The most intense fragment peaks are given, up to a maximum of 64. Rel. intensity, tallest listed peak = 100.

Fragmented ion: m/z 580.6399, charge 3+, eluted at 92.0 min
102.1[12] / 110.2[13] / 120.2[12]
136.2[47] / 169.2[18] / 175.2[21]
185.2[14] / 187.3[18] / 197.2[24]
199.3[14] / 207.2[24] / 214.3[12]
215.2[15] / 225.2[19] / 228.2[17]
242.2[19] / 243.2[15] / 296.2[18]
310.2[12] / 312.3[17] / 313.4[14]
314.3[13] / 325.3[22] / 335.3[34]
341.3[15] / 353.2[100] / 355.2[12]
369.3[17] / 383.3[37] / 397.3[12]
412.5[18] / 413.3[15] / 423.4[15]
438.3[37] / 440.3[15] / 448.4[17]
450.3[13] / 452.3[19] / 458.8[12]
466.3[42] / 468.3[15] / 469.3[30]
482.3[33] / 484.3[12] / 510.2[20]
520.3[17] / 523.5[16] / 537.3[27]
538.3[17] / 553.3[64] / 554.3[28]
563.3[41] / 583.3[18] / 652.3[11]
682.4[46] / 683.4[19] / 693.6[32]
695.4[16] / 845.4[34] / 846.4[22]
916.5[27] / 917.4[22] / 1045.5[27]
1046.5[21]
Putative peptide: [Delta:H(2)C(2)]-QSLGGLIEAYEAVAHR
Certainty: 85%
Modifications: an acetaldehyde adduct on the N-terminus
Calculated monoisotopic mass: 1738.9002 Da
Mass error: -1.4 ppm
Measured neutral mass: 1738.898 Da
Stretches of unproven order: Q1-L3
Fragment matches:
imm. H 110.2
imm. Y 136.2
y1 175.2
y2 312.3
b3 355.2
y3 383.3
y7 2+ 423.4
b9 2+ 448.4
b5-NH3 452.3
y8 2+ 458.8
b5 469.3
y4 482.3
y9 2+ 523.5
y5 553.3
y5 isotope 554.3
y6 682.4
y6 isotope 683.4
y13 2+ 693.6
b7 695.4
y7 845.4
y7 isotope 846.4
y8 916.5
y9 1045.5
y9 isotope 1046.5

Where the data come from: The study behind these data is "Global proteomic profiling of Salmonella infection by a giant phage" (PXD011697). Sample conditions: organism: Salmonella enterica serovar Typhimurium; material: cells; medium: M9CA medium with glucose. Protease for the digest: trypsin. The peptides were measured on Orbitrap Fusion Lumos. Fragments were measured at unit resolution, so match them within 0.5 m/z.